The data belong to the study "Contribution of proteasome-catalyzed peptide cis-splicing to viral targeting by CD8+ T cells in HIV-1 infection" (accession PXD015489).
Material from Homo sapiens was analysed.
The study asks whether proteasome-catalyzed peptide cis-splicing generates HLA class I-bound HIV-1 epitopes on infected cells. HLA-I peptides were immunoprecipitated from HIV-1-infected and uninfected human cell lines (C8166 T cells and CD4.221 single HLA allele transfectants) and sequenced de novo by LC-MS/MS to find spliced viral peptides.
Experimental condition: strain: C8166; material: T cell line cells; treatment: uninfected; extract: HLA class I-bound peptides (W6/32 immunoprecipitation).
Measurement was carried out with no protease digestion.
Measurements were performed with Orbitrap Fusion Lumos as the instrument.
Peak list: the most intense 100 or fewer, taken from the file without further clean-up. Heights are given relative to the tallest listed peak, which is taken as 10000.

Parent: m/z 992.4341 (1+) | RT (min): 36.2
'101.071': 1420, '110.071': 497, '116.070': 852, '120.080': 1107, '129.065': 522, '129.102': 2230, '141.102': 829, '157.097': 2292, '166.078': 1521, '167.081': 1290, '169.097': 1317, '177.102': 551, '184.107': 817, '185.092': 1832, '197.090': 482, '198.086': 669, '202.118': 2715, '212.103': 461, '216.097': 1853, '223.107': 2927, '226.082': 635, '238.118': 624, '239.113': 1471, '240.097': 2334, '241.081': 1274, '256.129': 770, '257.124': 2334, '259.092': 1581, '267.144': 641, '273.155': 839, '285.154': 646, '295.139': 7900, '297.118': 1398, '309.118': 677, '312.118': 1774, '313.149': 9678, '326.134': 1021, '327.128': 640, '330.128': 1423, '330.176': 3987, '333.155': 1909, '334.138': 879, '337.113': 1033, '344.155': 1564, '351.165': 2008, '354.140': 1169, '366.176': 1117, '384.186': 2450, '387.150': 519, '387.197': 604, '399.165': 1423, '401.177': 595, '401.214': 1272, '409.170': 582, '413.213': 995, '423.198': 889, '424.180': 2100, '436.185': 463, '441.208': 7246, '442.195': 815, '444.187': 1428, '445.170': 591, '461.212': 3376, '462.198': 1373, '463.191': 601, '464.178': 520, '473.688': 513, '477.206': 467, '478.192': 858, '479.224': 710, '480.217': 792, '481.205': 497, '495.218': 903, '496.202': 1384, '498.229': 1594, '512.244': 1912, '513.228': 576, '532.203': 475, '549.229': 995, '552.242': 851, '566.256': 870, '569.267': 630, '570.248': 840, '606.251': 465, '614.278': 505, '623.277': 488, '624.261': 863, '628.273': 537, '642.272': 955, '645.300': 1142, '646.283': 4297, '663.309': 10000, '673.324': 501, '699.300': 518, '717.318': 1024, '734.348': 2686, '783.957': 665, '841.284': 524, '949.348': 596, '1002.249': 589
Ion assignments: 223.107 y2 +GF, 351.165 y3 +Q, 479.224 y4 +Q, 566.256 y5 +S, 663.309 y6 +P, 734.348 y7 +A, 259.092 b2 +EE, 330.128 b3 +A, 642.272 b6 +PSQ, 333.155 y3-H2O, 461.212 y4-H2O, 462.198 y4-NH3, 549.229 y5-NH3, 645.300 y6-H2O, 646.283 y6-NH3, 717.318 y7-NH3, 409.170 b4-H2O, 496.202 b5-H2O, 624.261 b6-H2O, 614.278 a6, 238.118 internal APS-H2O, 256.129 internal APS, 295.139 internal PSQ-H2O, 313.149 internal PSQ, 344.155 internal SQQ, 384.186 internal APSQ, 401.177 internal SQQG, 441.208 internal PSQQ, 498.229 internal PSQQG, 101.071 immonium Q, 120.080 immonium F
Leading candidate: EEAPSQQGF - 0.99
Chemical formula: C42H61N11O17; Calculated monoisotopic mass: 991.4247 Da; Error: +2.2 ppm; Bonds covered: 6 of 8; Taxon: Homo sapiens; Residues whose order the peaks leave open: G8-F9